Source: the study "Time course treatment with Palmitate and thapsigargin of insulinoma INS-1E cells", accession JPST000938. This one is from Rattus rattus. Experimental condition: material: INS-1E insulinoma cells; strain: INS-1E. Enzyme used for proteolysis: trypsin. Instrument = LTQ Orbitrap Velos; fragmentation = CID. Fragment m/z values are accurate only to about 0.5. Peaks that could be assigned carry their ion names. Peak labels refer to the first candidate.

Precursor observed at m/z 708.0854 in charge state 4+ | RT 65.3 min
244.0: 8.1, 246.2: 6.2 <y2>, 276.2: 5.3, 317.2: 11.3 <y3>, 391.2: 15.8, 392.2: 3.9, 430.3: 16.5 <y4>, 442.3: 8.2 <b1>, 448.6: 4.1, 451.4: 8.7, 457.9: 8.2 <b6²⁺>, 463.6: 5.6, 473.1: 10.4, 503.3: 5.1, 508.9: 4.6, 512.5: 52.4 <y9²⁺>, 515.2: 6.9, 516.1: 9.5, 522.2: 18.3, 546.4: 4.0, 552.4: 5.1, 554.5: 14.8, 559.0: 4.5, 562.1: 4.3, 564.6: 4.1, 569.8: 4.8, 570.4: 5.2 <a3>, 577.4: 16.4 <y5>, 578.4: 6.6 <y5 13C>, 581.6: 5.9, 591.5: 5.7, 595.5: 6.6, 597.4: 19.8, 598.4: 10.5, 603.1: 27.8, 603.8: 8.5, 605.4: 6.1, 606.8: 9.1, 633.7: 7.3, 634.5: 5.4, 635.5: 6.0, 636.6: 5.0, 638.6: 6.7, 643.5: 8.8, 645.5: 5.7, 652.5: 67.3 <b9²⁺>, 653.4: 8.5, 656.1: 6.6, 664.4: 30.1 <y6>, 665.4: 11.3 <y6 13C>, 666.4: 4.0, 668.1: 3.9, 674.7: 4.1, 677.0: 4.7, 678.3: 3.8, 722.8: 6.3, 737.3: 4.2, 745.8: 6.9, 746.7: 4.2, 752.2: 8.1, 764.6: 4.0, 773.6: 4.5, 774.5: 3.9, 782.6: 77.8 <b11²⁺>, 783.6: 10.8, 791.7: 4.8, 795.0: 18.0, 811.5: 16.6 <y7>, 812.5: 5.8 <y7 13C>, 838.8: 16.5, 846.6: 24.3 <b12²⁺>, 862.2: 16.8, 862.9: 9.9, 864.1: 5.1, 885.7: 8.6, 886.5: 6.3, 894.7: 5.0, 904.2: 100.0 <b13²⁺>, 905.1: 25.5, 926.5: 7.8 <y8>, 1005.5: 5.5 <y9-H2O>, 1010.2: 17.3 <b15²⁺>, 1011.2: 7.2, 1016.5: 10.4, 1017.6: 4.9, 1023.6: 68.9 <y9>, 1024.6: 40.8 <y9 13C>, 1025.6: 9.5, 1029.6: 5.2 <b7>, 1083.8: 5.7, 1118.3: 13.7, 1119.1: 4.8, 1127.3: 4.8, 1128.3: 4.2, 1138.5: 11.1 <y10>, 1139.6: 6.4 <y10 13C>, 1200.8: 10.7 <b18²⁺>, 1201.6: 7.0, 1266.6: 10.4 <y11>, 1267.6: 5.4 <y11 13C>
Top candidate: [+304.2054]-HGVSQTDC[+57.0215]NIM[+15.9949]QDPDFSFLAAR [0.99]
Modifications: an iTRAQ 8-plex tag on the N-terminus, carbamidomethylation on C8 and oxidation on M11
Calculated mass: 2828.3165 Da
Share of listed intensity explained: 53%
Cleavages seen: 14 of 21
Protein match: Chromodomain-helicase-DNA-binding protein 8 (Chd8, Q9JIX5)
Measured neutral mass: 2828.312 Da